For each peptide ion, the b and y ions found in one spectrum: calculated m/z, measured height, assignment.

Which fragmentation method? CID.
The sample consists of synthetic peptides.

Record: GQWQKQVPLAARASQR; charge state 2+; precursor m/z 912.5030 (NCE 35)
303.18 15 y2
372.17 125 b3
390.21 72 y3
461.25 174 y4
476.75 11 b8(2+)
485.28 16 y9(2+)
500.23 110 b4
533.30 9 b9(2+)
568.81 6 b10(2+)
598.85 33 y11(2+)
604.33 24 b11(2+)
617.35 24 y5
628.32 132 b5
662.89 257 y12(2+)
682.38 50 b12(2+)
688.38 71 y6
717.90 60 b13(2+)
726.92 215 y13(2+)
756.38 336 b6
759.42 65 y7
761.42 25 b14(2+)
819.96 559 y14(2+)
825.45 56 b15(2+)
855.45 568 b7
872.51 999 y8

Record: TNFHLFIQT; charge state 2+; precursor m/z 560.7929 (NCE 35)
216.10 15 b2
248.12 86 y2
361.21 76 y3
363.17 6 b3
380.69 5 b6(2+)
437.23 76 b7(2+)
453.25 1 y7(2+)
501.26 999 b8(2+)
508.28 26 y4
510.27 7 y8(2+)
613.31 54 b5
621.36 13 y5
758.42 15 y6
760.38 268 b6
873.46 428 b7
905.49 30 y7
1001.52 143 b8
1019.53 2 y8

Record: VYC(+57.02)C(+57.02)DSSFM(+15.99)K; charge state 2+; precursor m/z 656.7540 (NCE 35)
263.14 86 b2
294.15 29 y2
308.14 1 y5(2+)
423.17 130 b3
441.22 48 y3
525.69 999 y8(2+)
528.25 98 y4
583.20 26 b4
607.22 377 y9(2+)
615.28 132 y5
698.23 63 b5
730.31 117 y6
785.26 29 b6
872.29 23 b7
890.34 358 y7
1019.36 17 b8
1050.37 585 y8
1166.40 53 b9
1213.43 14 y9

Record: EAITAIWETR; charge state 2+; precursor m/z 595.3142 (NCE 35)
175.12 41 y1
201.09 110 b2
276.17 858 y2
314.17 125 b3
352.69 26 y5(2+)
388.21 2 y6(2+)
405.21 686 y3
415.22 100 b4
438.73 117 y7(2+)
486.26 370 b5
495.27 233 y8(2+)
591.29 267 y4
599.34 3 b6
704.37 999 y5
775.41 490 y6
785.42 138 b7
876.46 766 y7
914.46 108 b8
989.54 114 y8
1015.51 44 b9

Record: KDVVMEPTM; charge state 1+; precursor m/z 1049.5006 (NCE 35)
343.20 17 b3
348.16 44 y3
442.27 55 b4
477.20 13 y4
573.31 113 b5
608.24 23 y5
702.35 999 b6
707.31 13 y6
799.40 44 b7
806.38 23 y7
900.45 162 b8
921.41 24 y8

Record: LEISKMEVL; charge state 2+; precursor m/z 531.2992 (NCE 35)
231.17 62 y2
243.13 550 b2
286.18 4 b5(2+)
351.70 2 b6(2+)
356.22 88 b3
360.21 17 y3
410.24 38 y7(2+)
416.22 37 b7(2+)
443.25 62 b4
465.75 404 b8(2+)
474.76 40 y8(2+)
491.25 41 y4
571.34 41 b5
619.35 68 y5
702.39 26 b6
706.38 341 y6
819.46 999 y7
831.43 154 b7
930.50 401 b8
948.51 33 y8

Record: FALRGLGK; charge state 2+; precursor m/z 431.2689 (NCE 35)
147.11 121 y1
204.13 240 y2
219.11 286 b2
265.67 3 y5(2+)
317.22 36 y3
322.22 219 y6(2+)
329.71 2 b6(2+)
332.20 25 b3
357.73 316 y7(2+)
358.22 128 b7(2+)
374.24 136 y4
488.30 166 b4
530.34 181 y5
545.32 50 b5
643.42 780 y6
658.40 721 b6
714.46 254 y7
715.42 999 b7

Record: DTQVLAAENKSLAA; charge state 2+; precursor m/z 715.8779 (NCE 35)
217.08 1 b2
274.18 7 y3
345.14 6 b3
361.21 4 y4
402.22 1 y8(2+)
444.21 29 b4
489.30 7 y5
494.28 1 y10(2+)
535.78 18 b10(2+)
557.29 36 b5
579.29 81 b11(2+)
603.35 29 y6
607.84 4 y12(2+)
628.33 85 b6
635.84 237 b12(2+)
658.36 18 y13(2+)
671.35 999 b13(2+)
699.37 57 b7
732.39 32 y7
803.43 51 y8
828.41 39 b8
874.46 42 y9
942.45 15 b9
987.55 21 y10
1070.55 18 b10
1086.62 4 y11
1157.58 75 b11
1214.67 1 y12
1270.66 140 b12